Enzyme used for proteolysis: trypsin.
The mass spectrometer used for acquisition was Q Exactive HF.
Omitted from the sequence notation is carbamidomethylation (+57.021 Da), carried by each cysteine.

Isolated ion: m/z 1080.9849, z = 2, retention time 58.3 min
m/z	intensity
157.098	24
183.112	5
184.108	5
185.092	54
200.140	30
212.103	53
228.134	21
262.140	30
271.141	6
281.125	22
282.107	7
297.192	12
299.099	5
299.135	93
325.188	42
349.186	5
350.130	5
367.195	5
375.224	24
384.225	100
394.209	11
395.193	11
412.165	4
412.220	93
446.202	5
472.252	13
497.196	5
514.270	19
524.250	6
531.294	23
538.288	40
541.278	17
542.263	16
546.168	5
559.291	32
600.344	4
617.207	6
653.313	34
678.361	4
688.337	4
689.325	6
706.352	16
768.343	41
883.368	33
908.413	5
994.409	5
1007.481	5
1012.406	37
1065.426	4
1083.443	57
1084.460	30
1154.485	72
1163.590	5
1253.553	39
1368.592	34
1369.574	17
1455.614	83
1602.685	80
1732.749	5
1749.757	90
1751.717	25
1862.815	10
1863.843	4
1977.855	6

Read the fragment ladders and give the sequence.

Precursor m/z 1080.9849, charge 2+, neutral mass 2159.955 Da.

For the y series, read from the C-terminus and start from water plus a proton (19.018):
y2 262.140: +243.122 = a mass that would fit D + K, or R + S
y3 375.224: +113.084 = L/I
y4 538.288: +163.064 = Y
y5 653.313: +115.025 = D
y6 768.343: +115.030 = D
y7 883.368: +115.025 = D
y8 1012.406: +129.038 = E
y9 1083.443: +71.037 = A
y10 1154.485: +71.042 = A
y11 1253.553: +99.068 = V
y12 1368.592: +115.039 = D
y13 1455.614: +87.022 = S
y14 1602.685: +147.071 = F
y15 1749.757: +147.072 = F
Subtracting the last y ion from MH+: 411.21 = an unresolved gap

Series: b; read from: N-terminus; start: a proton (1.007):
b2 185.092: +184.085 = a mass that would fit P + S
b3 299.135: +114.043 = N
b4 412.220: +113.085 = L/I
b5 559.291: +147.071 = F
b6 706.352: +147.061 = F
b8 908.413: +202.061 = a mass that would fit A + M, or D + S
b9 1007.481: +99.068 = V

These steps get as far as [gap 184.085]NLFFSDVAAEDDDYL[gap 243.122], leaving the gaps open. L = Leu or Ile.

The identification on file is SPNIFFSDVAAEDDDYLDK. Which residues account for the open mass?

SP accounts for the 184.085 gap (calc. 184.085).
DK accounts for the 243.122 gap (calc. 243.122).
Whole peptide: calculated 2159.954 Da, measured 2159.955.

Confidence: very strong, 99%
Fragment assignments: a2 (157.098), internal PN-CO (184.108), b2 (185.092), internal NI-CO (200.140), internal PN (212.103), internal NI (228.134), y2 (262.140), a3 (271.141), b3-H2O (281.125), b3-NH3 (282.107), b3 (299.135), internal PNI (325.188), y3 (375.224), a4 (384.225), b4-H2O (394.209), b4-NH3 (395.193), b4 (412.220), internal PNIF (472.252), a5 (531.294), y4 (538.288), b5-H2O (541.278), b5-NH3 (542.263), b5 (559.291), y5 (653.313), a6 (678.361), b6-H2O (688.337), b6-NH3 (689.325), b6 (706.352), y6 (768.343), y7 (883.368), b8 (908.413), y8-H2O (994.409), b9 (1007.481), y8 (1012.406), y9-H2O (1065.426), y9 (1083.443), y10 (1154.485), y11 (1253.553), y12 (1368.592), y13 (1455.614), y14 (1602.685), y15 (1749.757), y16 (1862.815)